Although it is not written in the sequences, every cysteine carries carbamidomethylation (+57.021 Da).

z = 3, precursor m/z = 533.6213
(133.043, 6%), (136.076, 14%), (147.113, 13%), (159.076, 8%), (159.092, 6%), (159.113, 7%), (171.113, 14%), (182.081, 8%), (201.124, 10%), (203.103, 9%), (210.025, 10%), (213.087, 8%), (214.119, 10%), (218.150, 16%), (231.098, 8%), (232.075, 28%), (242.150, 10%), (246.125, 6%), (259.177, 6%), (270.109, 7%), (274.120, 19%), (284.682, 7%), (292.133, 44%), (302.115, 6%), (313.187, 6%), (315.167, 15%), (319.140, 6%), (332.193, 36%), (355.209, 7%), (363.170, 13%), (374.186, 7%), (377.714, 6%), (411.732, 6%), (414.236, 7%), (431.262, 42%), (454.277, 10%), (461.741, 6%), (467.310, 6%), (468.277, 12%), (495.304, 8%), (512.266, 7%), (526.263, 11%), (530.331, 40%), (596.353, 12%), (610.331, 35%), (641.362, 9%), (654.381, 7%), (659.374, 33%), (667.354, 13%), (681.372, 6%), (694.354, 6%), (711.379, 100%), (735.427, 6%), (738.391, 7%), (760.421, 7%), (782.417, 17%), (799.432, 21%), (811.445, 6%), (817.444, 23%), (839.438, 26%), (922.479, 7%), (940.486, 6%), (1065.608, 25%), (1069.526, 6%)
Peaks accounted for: y1 = 147.11; internal GT = 159.08; a2 = 171.11; y2-NH3 = 201.12; internal TE-CO = 203.10; internal TE-H2O = 213.09; internal VN = 214.12; y2 = 218.15; internal TE = 231.10; internal IQ = 242.15; internal VVN = 313.19; y3-NH3 = 315.17; y3 = 332.19; b3 = 355.21; y4-NH3 = 414.24; y4 = 431.26; b9-H2O++ = 461.74; internal PRIQ = 495.30; b10-H2O++ = 526.26; y5 = 530.33; b5 = 596.35; internal PRIQD = 610.33; y6-H2O = 641.36; y6 = 659.37; internal PRIQDA = 681.37; b6-NH3 = 694.35; b6 = 711.38; y7 = 760.42; b7 = 782.42; y8-H2O = 799.43; a8 = 811.45; y8 = 817.44; b8 = 839.44; b9-H2O = 922.48; b9 = 940.49; b10 = 1069.53
Shortlist:
1. TPRIQDAGTEVVNAK, secure
Chemical formula: C67H115N21O24 | Intensity explained: 66% | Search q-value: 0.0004 | Observed mass: 1597.842 Da | Cleavage: one end was not made by the enzyme

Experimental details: The sample originates from Caenorhabditis elegans. Experimental condition: strain: syp-4::ha(ie29); gfp::cosa-1(meIs8); genotype: HA-tagged SYP-4, GFP-tagged COSA-1; material: meiotic nuclei from germline; time: young adult (48 hours after L1); medium: peptone-enriched nematode growth medium with E. coli OP50; treatment: bait: anti-HA antibody (SYP-4::HA); extract: anti-HA immunoprecipitation, in-gel digestion. Protease: chymotrypsin.